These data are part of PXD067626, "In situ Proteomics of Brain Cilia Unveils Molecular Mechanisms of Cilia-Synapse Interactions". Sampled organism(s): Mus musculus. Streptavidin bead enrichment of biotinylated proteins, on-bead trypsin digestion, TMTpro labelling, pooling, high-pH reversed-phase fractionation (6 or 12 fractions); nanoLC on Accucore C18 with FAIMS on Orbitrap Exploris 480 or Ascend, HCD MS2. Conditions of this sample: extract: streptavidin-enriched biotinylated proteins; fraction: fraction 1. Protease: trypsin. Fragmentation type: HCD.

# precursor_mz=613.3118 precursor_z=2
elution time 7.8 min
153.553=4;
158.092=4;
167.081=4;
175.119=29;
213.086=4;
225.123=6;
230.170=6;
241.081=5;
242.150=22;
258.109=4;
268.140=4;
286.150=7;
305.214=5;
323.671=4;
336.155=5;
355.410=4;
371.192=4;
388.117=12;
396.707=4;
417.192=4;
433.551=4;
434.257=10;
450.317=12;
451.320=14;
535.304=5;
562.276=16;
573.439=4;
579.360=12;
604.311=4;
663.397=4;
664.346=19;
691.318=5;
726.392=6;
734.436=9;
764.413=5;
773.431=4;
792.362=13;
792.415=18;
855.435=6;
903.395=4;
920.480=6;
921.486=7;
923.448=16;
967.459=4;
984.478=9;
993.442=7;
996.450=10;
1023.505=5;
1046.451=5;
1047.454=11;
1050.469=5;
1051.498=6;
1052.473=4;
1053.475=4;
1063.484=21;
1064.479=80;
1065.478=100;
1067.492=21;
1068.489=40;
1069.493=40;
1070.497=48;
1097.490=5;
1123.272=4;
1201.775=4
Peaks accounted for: 175.119 [y1 +R], 562.276 [y4 +QMQ], 691.318 [y5 +E], 792.362 [y6 +T], 434.257 [b1 +(tmtpro)-E], 535.304 [b2 +T], 664.346 [b3 +E], 923.448 [b5 +QM], 1051.498 [b6 +Q], 158.092 [y1-NH3], 286.150 [y2-NH3], 417.192 [y3-NH3], 1023.505 [a6], 604.311 [precursor-H2O 2+], 305.214 [cleaved tag]
Top candidate: (tmtpro)-ETEQMQR
Posterior probability: 0.99
Chemical formula: C43[13C]7H85N13[15N]2O18S; Precursor error: -0.2 ppm; Cleavages seen: 5 of 6; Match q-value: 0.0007; Protein match: STE20-like serine/threonine-protein kinase (Slk, O54988); Measured neutral mass: 1224.609 Da; Stretches of unproven order: Q4-M5